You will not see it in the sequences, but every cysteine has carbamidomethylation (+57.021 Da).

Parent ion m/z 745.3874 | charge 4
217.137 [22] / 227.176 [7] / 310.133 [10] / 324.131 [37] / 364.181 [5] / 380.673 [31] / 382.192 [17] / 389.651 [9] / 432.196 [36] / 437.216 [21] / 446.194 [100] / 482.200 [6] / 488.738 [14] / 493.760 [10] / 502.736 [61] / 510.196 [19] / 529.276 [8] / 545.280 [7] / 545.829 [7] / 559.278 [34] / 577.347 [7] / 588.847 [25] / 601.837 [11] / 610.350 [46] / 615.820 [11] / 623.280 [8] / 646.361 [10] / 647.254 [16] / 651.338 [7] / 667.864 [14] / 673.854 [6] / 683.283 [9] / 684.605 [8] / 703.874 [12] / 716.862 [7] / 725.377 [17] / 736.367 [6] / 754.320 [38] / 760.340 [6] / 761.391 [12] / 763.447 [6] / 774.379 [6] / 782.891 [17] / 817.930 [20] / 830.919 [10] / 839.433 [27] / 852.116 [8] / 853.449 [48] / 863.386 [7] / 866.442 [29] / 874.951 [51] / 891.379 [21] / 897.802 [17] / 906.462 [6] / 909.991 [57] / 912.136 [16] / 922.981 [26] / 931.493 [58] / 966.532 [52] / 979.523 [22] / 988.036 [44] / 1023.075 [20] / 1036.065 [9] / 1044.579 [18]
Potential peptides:
* LMHGDEAHLLLALDDDERK[Carbamyl]SVLAFAR	good, 90%
Modified residues: carbamylation on K19; Theoretical neutral mass: 2977.5080 Da; Mass error: +4.2 ppm; Explained intensity: 59%; Bonds covered: 16 of 25; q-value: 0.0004; Measured neutral mass: 2977.520 Da
Peak assignments: 446.194 b8++; 502.736 b9++; 931.493 y16++; 874.951 y15++; 610.350 y10++; 988.036 y17++; 754.320 b7; 559.278 b10++; 866.442 y23+++; 839.433 y14++; 922.981 y16-NH3++; 979.523 y17-NH3++; 217.137 a2; 891.379 b8; 1044.579 y18++; 382.192 b3; 725.377 y12++; 782.891 y13++; 912.136 y24+++; 667.864 y11++; 601.837 y10-NH3++; 615.820 b11++; 830.919 y14-NH3++; 683.283 b6; 1036.065 y18-NH3++; 545.829 y9++; 577.347 y5; 651.338 b12++; 863.386 a8; 227.176 int LL; 716.862 y12-NH3++; 774.379 y13-NH3++; 763.447 y7; 364.181 b3-H2O

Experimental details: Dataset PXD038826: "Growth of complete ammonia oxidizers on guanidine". Sample source (organism): Candidatus Nitrospira inopinata. Digestion of the proteins employed trypsin. The measurements used Q Exactive HF as the mass spectrometer and HCD for fragmentation.